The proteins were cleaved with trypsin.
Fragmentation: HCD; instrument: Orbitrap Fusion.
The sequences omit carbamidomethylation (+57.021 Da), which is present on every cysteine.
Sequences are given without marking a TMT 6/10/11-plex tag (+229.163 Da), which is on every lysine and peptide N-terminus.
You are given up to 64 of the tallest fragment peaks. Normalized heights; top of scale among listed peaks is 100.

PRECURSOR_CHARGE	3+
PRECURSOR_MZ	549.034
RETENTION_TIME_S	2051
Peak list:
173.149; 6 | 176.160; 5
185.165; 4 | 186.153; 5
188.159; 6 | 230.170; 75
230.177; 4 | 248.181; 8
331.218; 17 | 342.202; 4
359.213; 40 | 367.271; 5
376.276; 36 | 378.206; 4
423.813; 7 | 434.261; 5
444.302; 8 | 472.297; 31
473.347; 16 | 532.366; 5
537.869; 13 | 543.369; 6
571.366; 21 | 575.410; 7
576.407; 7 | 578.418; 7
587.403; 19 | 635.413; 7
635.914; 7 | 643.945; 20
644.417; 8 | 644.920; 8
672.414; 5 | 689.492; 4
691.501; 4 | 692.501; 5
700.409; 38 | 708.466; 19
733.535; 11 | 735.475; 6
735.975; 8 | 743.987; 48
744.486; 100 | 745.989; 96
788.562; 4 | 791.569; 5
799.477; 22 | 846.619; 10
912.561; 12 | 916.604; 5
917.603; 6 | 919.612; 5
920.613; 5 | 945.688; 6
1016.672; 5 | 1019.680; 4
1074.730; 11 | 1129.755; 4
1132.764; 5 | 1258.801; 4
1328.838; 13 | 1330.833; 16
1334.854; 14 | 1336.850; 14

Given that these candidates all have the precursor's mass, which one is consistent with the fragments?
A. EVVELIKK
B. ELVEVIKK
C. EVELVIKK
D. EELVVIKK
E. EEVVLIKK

Choice B (ELVEVIKK).

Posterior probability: 99%
Assigned peaks:
* 230.170 = cleaved tag
* 359.213 = b1
* 700.409 = b4
* 376.276 = y1
* 472.297 = b2
* 799.477 = b5
* 571.366 = b3
* 643.945 = y7²⁺
* 587.403 = y6²⁺
* 331.218 = a1
* 473.347 = y4²⁺
* 537.869 = y5²⁺
* 912.561 = b6
* 733.535 = y2
* 1074.730 = y5
* 846.619 = y3
* 444.302 = a2
* 423.813 = y3²⁺
* 635.914 = b7²⁺ 13C
* 635.413 = b7²⁺
* 543.369 = a3
* 945.688 = y4
* 672.414 = a4
* 367.271 = y2²⁺
* 342.202 = int. LVE